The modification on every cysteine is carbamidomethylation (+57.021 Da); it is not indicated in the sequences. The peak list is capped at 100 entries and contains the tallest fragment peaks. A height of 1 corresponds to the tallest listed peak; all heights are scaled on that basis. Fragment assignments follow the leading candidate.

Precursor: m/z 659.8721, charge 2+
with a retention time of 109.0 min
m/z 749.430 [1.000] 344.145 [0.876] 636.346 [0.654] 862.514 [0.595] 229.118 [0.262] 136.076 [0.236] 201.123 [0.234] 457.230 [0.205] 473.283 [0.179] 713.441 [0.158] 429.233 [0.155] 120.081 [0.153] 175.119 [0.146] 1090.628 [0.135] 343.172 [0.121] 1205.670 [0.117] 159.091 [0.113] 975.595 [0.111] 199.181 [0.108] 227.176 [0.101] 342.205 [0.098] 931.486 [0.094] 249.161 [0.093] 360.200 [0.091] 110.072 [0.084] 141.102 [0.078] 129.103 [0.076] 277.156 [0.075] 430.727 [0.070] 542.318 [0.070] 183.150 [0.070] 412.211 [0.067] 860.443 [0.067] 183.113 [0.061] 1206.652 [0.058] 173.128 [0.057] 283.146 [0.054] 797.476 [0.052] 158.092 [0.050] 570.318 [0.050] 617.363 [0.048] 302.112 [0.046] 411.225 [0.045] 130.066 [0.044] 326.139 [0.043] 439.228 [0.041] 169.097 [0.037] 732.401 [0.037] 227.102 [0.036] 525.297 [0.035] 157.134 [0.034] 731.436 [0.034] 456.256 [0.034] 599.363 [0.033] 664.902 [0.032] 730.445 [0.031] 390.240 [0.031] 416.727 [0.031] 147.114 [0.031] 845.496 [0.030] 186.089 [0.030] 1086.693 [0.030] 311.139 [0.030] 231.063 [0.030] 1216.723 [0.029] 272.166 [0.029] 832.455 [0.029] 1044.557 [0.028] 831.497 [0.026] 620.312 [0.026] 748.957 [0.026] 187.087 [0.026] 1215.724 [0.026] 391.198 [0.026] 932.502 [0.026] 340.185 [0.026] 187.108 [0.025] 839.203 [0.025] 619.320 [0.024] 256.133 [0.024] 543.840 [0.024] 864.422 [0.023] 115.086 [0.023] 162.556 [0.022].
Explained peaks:
175.119	y1
360.200	y3
473.283	y4
636.346	y5
749.430	y6
862.514	y7
975.595	y8
1090.628	y9
1205.670	y10
229.118	b2
344.145	b3
457.230	b4
570.318	b5
158.092	y1-NH3
343.172	y3-NH3
456.256	y4-NH3
619.320	y5-NH3
732.401	y6-NH3
845.496	y7-NH3
326.139	b3-H2O
201.123	a2
429.233	a4
542.318	a5
186.089	internal-NA
199.181	internal-LL-CO
227.176	internal-LL
231.063	internal-DD
249.161	internal-LY-CO
277.156	internal-LY
342.205	internal-DLL
390.240	internal-LLY
391.198	internal-YIN
136.076	immonium Y
Assignment: LDDLLLYINAR
Est. probability: 0.99
Molecular formula: C60H99N15O18
Calculated monoisotopic mass: 1317.7293 Da
Cleavages seen: 9 of 10
Protein's organism: Homo sapiens
Measured neutral mass: 1317.730 Da
Termini: one end was not made by the enzyme

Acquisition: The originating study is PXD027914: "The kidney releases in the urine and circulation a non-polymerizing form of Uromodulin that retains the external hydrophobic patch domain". The sample was sourced from Homo sapiens. Recorded for this sample: material: urine; method: Orbitrap Exploris 480, FAIMS 3 compensation voltages, 180 min gradient. The enzyme used for digestion was trypsin. Peptides were fragmented with HCD.